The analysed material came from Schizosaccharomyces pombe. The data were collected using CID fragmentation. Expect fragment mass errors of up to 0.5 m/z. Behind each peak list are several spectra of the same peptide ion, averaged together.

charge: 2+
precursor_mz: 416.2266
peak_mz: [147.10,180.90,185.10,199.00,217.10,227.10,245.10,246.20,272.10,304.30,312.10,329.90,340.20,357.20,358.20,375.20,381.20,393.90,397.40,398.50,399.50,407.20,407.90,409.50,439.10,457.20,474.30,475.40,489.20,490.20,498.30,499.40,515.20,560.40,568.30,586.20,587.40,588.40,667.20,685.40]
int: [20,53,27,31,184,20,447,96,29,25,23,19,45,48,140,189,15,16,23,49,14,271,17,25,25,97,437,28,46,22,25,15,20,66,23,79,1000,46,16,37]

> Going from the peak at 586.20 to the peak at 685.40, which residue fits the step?
Here the gap is 99.20, a match for valine (V) with its residue mass of 99.07.

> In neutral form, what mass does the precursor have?
830.439 Da, which is the difference m/z − 1.00728 multiplied by 2.

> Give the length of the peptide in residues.
Residues: 7.

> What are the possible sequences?
DELVEVK (secure, 99%)

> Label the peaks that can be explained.
147.10: y1
217.10: a2
227.10: b2-18
245.10: b2
246.20: y2
340.20: b3-18
357.20: y3-18
358.20: b3
375.20: y3
407.20: precursor-18^2+
457.20: b4
474.30: y4
475.40: y4 isotope
568.30: b5-18
586.20: b5
587.40: y5
588.40: y5 isotope
685.40: b6

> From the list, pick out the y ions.
y1, y2, y3, y4 and y5.

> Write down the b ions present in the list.
b2, b3, b4, b5 and b6.

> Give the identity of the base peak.
Identity of m/z 587.40: y5 - the last 5 residues (LVEVK), charge 1+.

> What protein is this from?
Sulfide:quinone oxidoreductase, mitochondrial (hmt2, O94284), residues 266 to 272.